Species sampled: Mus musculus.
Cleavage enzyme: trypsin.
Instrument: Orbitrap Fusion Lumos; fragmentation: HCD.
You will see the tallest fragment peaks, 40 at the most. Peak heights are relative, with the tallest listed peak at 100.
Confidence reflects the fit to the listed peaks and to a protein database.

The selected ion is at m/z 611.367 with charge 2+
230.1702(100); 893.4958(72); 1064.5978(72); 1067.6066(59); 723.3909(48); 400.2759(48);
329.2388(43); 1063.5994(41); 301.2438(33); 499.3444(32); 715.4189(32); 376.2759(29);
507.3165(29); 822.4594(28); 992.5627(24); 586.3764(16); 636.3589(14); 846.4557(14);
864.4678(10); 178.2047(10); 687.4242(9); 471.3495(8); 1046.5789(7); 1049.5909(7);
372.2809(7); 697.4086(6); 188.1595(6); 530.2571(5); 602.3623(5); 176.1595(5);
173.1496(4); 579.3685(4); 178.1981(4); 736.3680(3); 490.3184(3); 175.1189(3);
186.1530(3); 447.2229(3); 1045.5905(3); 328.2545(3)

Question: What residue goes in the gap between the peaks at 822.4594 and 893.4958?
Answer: The step is 71.0364; alanine (A) has residue mass 71.0371 and matches it.

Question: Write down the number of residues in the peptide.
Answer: It has 7 residues.

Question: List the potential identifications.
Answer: [TMT6plex]-VAVSEMK[TMT6plex] (0.99)

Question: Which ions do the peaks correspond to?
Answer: 230.1702 (whole tag); 301.2438 (a1); 329.2388 (b1); 372.2809 (a2); 376.2759 (y1); 400.2759 (b2); 471.3495 (a3); 499.3444 (b3); 507.3165 (y2); 586.3764 (b4); 602.3623 (prec-H2O 2+); 636.3589 (y3); 687.4242 (a5); 697.4086 (b5-H2O); 715.4189 (b5); 723.3909 (y4); 822.4594 (y5); 846.4557 (b6); 893.4958 (y6)

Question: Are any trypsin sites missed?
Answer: None.

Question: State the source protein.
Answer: Cytoplasmic aconitate hydratase (Aco1, P28271), residues 380 to 386.

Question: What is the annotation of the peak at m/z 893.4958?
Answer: At m/z 893.4958: y6, corresponding to the last 6 residues (AVSEMK), charge 1+.

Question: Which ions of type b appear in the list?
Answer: b1, b2, b3, b4, b5 and b6.